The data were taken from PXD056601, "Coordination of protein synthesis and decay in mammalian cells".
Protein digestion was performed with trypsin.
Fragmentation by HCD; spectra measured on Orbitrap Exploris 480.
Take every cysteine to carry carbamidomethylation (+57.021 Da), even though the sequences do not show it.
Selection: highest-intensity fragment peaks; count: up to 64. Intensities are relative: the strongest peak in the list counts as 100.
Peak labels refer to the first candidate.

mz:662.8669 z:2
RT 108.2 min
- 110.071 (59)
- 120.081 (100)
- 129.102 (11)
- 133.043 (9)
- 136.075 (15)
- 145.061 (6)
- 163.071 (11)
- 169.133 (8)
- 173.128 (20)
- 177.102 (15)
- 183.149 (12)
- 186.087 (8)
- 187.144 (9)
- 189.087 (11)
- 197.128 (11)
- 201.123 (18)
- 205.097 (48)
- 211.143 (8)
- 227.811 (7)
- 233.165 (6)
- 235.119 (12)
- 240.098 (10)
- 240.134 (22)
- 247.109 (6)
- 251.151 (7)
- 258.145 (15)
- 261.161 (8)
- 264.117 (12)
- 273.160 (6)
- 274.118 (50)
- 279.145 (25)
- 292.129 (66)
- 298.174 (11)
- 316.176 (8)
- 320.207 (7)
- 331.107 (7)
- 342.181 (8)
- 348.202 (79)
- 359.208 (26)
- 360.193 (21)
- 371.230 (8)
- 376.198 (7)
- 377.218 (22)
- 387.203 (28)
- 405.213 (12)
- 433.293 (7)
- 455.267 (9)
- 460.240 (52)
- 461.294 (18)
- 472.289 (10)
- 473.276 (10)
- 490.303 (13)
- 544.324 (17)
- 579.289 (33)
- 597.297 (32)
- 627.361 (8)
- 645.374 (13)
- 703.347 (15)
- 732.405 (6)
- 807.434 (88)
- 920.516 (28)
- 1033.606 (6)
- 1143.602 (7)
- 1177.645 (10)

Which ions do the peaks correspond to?
163.071 → y2 +SG
264.117 → y3 +T
460.240 → y5 +PV
597.297 → y6 +H
807.434 → y8 +PI
920.516 → y9 +L
1033.606 → y10 +L
1177.645 → y12 +GS
205.097 → b2 +FG
292.129 → b3 +S
405.213 → b4 +L
145.061 → y2-H2O
579.289 → y6-H2O
274.118 → b3-H2O
387.203 → b4-H2O
177.102 → a2
377.218 → a4
169.133 → internal-PV-CO
173.128 → internal-SL-CO
183.149 → internal-LP-CO
189.087 → internal-TS
197.128 → internal-PV
201.123 → internal-SL
211.143 → internal-LP
235.119 → internal-HP
240.134 → internal-GSL-H2O
251.151 → internal-IH
258.145 → internal-GSL
298.174 → internal-PVT
348.202 → internal-PIH
371.230 → internal-GSLL
544.324 → internal-PIHPV
645.374 → internal-PIHPVT
110.071 → Imm-H
120.081 → Imm-F

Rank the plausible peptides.
FGSLLPIHPVTSG (near certain, 99%)

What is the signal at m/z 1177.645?
You are looking at y12 at m/z 1177.645, which corresponds to the last 12 residues (GSLLPIHPVTSG), charge 1+.